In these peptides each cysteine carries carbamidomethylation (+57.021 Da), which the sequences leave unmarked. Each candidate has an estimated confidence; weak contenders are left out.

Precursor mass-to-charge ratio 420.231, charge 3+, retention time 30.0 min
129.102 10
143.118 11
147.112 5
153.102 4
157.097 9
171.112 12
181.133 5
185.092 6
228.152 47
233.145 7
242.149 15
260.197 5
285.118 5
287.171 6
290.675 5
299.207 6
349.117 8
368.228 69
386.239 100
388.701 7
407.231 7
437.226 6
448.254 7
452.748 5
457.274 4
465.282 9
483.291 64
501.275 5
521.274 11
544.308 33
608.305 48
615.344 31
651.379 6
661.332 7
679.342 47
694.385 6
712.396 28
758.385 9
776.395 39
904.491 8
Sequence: KAVSPPASNM[Oxidation]LK [99%]
Mods: oxidation on M10 | Calculated monoisotopic mass: 1257.6751 Da | Explained intensity: 86% | Organism: Homo sapiens
Labelled peaks: 386.239 b4, 368.228 b4-H2O, 483.291 b5, 608.305 y5, 679.342 y6, 776.395 y7, 544.308 y5-CH4SO, 615.344 y6-CH4SO, 712.396 y7-CH4SO, 242.149 b5++, 171.112 internal AV, 521.274 y4, 143.118 internal AV-CO, 129.102 y1-H2O, 465.282 b5-H2O, 157.097 internal SP-CO, 758.385 y7-H2O, 349.117 internal SNM[Oxidation], 233.145 b5-H2O++, 407.231 y3, 388.701 y7++, 661.332 y6-H2O, 185.092 internal SP, 437.226 y8++, 299.207 b3, 651.379 b7, 147.112 y1, 290.675 b6++, 260.197 y2, 457.274 y4-CH4SO

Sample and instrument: The sample is from Homo sapiens. The protease used was trypsin. Which fragmentation method? HCD.